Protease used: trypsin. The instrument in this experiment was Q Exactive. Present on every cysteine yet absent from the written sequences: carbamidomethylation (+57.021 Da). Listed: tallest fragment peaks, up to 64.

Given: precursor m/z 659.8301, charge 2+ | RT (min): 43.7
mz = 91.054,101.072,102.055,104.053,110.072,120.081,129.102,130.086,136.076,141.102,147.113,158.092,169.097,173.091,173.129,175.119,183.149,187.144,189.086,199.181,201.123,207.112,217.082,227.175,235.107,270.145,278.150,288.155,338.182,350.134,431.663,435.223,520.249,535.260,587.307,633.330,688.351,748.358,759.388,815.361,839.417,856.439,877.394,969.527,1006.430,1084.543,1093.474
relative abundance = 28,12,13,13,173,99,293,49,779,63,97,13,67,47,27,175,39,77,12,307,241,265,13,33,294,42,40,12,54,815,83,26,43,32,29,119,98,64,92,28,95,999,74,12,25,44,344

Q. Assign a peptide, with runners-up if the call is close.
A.
- YADIPATAGHFR, probability 0.99

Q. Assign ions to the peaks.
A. 175.119 is y1 +R, 587.307 is y5, 688.351 is y6 +T, 759.388 is y7 +A, 856.439 is y8 +P, 969.527 is y9 +I, 1084.543 is y10 +D, 235.107 is b2 +YA, 350.134 is b3 +D, 158.092 is y1-NH3, 839.417 is y8-NH3, 207.112 is a2, 141.102 is int. PA-CO, 169.097 is int. PA, 173.091 is int. AT, 270.145 is int. PAT, 535.260 is int. PATAGH, 110.072 is imm. H, 120.081 is imm. F, 136.076 is imm. Y

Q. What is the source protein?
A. Aldehyde dehydrogenase family 2 member C4 (ALDH2C4, Q56YU0), residues 118 to 129; it is shared, with other genes numbering 1.

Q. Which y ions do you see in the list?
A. y1, y5, y6, y7, y8, y9 and y10.

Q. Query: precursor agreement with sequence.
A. That is an error of -0.7 ppm, since the calculated m/z is 659.8306.